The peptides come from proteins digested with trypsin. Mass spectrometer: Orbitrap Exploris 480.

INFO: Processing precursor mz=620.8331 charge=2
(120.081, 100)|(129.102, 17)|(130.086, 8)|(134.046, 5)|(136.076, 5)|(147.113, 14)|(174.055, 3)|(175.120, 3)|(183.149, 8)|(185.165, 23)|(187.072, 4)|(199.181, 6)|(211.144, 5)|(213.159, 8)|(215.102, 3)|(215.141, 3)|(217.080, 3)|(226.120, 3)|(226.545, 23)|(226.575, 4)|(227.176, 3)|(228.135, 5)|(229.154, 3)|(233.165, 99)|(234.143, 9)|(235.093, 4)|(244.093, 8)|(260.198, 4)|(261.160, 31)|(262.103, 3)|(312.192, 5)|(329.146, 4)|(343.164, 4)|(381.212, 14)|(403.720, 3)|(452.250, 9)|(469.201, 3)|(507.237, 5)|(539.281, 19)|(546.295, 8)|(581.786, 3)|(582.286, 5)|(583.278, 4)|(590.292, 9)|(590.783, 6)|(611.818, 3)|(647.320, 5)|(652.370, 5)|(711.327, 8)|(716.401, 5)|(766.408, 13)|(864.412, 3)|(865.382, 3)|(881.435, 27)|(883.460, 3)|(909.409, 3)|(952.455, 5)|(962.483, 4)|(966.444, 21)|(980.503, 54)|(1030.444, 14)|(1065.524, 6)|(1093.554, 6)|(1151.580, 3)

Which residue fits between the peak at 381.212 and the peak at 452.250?
A gap of 71.038 fits alanine (A), residue mass 71.037.

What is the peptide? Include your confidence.
- FIVDNLSAFSK	confident

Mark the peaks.
ion	m/z
imm F	120.081
a2	233.165
y9	980.503
b2	261.160
y8	881.435
int(IV-CO)	185.165
y5	539.281
y1-H2O	129.102
y1	147.113
y3	381.212
y7	766.408
y2	234.143
y4	452.250
y1-NH3	130.086
int(IV)	213.159
int(NL)	228.135
y6	652.370
int(VDN)	329.146
y8-NH3	864.412
int(VD)	215.102